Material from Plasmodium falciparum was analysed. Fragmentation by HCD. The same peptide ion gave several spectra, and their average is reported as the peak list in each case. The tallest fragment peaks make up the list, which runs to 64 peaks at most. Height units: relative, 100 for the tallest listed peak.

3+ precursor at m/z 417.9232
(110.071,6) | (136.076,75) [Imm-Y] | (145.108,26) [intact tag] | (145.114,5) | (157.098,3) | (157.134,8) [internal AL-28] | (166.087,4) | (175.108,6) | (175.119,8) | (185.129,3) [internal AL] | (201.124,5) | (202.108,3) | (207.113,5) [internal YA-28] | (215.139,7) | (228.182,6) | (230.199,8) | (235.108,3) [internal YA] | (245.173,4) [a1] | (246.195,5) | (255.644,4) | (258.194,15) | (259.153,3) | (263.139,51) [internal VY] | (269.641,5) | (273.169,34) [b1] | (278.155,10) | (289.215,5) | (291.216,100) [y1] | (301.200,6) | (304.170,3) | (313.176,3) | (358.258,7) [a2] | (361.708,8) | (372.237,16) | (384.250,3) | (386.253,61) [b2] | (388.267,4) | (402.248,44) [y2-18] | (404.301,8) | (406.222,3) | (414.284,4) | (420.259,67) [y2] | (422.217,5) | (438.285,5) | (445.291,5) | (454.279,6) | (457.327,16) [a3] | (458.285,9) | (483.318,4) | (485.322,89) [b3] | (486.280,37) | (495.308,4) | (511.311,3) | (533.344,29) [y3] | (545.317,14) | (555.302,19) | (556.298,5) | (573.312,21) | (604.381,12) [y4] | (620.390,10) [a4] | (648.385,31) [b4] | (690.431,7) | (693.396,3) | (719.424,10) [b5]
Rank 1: (+144.10)-QLVYALEK(+144.10)
Match probability: 99%
Could also be: none
Chemical formula: C53[13C]6H98N12[15N]2O15; Explained intensity: 68%; Bonds covered: 7 of 7; Order not shown by the fragments: none